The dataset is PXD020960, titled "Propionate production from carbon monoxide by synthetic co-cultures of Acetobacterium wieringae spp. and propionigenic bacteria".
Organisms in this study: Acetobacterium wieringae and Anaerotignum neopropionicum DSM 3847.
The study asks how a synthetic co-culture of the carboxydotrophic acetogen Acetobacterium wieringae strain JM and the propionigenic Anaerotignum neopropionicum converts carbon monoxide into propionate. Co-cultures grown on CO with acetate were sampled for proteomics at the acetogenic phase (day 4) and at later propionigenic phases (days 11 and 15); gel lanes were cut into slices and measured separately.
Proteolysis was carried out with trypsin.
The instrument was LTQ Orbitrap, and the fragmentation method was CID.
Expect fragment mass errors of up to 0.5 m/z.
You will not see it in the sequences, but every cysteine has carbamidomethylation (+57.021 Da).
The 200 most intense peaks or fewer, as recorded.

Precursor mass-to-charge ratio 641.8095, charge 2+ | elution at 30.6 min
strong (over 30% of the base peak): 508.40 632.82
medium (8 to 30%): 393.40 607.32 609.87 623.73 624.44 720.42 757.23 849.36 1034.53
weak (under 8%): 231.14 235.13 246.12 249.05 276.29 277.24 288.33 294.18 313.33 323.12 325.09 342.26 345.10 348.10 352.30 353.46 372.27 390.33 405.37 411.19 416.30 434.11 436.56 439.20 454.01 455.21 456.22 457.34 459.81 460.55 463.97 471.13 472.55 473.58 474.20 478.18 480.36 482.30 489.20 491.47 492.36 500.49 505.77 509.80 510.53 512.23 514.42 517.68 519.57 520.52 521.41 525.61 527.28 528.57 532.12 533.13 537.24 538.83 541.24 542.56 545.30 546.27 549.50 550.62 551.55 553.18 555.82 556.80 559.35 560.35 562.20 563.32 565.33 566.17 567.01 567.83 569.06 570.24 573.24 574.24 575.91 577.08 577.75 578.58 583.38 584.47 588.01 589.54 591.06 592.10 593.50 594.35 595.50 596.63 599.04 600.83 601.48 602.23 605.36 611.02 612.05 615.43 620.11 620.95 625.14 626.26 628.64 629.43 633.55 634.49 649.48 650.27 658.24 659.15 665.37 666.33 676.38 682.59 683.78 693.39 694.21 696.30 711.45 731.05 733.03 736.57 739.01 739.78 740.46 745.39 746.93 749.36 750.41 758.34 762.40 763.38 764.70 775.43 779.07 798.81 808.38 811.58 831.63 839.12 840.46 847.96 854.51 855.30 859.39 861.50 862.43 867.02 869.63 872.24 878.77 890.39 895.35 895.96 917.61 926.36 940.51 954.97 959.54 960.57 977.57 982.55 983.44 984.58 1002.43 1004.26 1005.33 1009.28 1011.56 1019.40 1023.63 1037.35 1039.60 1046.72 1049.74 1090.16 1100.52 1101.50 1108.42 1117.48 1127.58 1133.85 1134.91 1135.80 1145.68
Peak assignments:
p-H2O++	632.82
y4	508.40
y5	607.32
y6	720.42
y7	849.36
y9	1034.53
b7-H2O	757.23
y3	393.40
b6-H2O	658.24
b7	775.43
y8	977.57
b5	563.32
b2	249.05
b8	890.39
b5-H2O	545.30
b10	1108.42
y2	246.12
b4	434.11
b8-H2O	872.24
b6	676.38
b9	1037.35
b9-H2O	1019.40
b5-H2O isotope	546.27
b6-H2O isotope	659.15
Possible identities:
  M[Oxidation]TGQELVDFAR (0.99)
Mods: oxidation on M1; Error: +1.6 ppm; Explained intensity: 59%; Cleavages seen: 9 of 10; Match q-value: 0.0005; From protein: NlpC/P60 domain-containing protein (CLNEO_07410, A0A136WG84); Precursor neutral mass: 1281.604 Da